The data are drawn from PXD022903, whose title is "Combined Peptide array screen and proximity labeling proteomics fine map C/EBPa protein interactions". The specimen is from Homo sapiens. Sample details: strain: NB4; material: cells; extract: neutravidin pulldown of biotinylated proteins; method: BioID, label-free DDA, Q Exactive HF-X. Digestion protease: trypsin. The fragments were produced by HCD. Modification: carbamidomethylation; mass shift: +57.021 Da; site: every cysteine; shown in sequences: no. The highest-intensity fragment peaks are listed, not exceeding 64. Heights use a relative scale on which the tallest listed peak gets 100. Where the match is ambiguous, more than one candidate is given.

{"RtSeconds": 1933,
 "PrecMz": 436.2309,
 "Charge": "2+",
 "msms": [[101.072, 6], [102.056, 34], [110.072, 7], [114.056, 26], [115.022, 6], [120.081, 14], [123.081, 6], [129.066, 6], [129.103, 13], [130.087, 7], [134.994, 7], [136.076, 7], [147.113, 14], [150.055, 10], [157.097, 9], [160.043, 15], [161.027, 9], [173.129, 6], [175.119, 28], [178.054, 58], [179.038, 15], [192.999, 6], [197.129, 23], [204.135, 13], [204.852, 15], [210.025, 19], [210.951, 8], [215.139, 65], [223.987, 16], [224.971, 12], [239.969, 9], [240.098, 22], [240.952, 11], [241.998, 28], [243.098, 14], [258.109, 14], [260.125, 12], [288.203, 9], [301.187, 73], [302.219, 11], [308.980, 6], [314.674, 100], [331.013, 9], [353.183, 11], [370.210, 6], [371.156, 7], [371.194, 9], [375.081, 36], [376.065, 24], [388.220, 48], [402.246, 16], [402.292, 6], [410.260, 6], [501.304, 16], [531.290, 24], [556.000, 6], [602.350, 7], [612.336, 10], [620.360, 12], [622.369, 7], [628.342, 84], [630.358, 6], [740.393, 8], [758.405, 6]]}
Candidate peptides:
1. [Acetyl]-AEQLSPGK (99%)
Formula: C37H62N10O14
Calculated mass: 870.4447 Da
Mass error: +2.9 ppm
Intensity explained: 27%
Source protein: E3 ubiquitin-protein ligase RNF113A (RNF113A, O15541)
Protein positions: 2-9
Organism: Homo sapiens
Order not shown by the fragments: none
Fragment assignments: 301.187 (y3); 388.220 (y4); 102.056 (E immonium); 114.056 (b1); 501.304 (y5); 147.113 (y1); 243.098 (b2); 129.103 (y1-H2O); 204.135 (y2); 612.336 (y6-NH3); 371.194 (y4-NH3); 740.393 (y7-H2O); 130.087 (y1-NH3); 371.156 (b3); 370.210 (y4-H2O); 758.405 (y7); 101.072 (Q immonium)